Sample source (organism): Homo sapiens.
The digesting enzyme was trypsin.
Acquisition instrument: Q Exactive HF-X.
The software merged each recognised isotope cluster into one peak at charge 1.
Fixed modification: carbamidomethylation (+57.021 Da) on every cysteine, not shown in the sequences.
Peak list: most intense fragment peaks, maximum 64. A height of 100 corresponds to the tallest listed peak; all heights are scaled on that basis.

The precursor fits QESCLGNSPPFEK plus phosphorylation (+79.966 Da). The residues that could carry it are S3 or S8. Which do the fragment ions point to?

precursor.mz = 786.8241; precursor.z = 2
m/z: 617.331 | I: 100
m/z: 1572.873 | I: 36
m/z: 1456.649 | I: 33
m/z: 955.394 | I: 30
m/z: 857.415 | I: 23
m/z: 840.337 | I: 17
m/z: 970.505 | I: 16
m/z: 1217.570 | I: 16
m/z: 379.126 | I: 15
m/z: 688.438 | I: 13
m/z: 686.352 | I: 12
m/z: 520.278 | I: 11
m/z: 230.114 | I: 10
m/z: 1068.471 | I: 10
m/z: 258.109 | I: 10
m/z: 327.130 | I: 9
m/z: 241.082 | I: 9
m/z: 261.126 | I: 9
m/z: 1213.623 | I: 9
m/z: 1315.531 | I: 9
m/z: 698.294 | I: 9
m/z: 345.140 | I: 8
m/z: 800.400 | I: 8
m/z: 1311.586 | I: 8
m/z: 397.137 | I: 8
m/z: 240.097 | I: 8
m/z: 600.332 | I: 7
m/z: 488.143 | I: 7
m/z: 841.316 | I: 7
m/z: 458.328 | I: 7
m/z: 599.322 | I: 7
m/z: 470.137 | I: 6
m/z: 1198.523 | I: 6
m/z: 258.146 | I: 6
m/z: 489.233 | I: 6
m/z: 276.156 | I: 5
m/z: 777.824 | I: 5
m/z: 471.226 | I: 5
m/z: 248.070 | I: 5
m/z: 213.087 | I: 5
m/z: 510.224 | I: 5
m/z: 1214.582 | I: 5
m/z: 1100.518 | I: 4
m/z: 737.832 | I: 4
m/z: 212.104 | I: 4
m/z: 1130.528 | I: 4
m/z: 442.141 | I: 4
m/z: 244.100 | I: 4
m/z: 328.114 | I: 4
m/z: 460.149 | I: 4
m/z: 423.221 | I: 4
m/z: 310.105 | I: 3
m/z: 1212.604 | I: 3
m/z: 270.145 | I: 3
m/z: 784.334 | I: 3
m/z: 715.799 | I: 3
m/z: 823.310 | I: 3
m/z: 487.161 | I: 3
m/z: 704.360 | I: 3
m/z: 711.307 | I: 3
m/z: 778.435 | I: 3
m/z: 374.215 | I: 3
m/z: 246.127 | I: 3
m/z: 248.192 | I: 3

A modification at S8 accounts for b(3) at 345.140, y(6) at 784.334 and y(9) at 1068.471, whereas one at S3 does not. Modified at S8: QESCLGNS(ph)PPFEK.

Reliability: 99%
Assigned peaks: 230.114: a(2); 240.097: b(2)-H2O; 241.082: b(2)-NH3; 248.070: internal-SC; 258.109: b(2); 258.146: y(2)-H2O; 276.156: y(2); 327.130: b(3)-H2O; 328.114: b(3)-NH3; 345.140: b(3); 423.221: y(3); 471.226: internal-PPFE; 487.161: b(4)-H2O; 488.143: b(4)-NH3; 520.278: y(4); 599.322: y(5)-H2O; 617.331: y(5); 686.352: y(6)-H3PO4; 737.832: p-H3PO4²⁺; 777.824: p-H2O²⁺; 784.334: y(6); 800.400: y(7)-H3PO4; 857.415: y(8)-H3PO4; 955.394: y(8); 970.505: y(9)-H3PO4; 1068.471: y(9); 1130.528: y(10)-H3PO4; 1217.570: y(11)-H3PO4; 1315.531: y(11)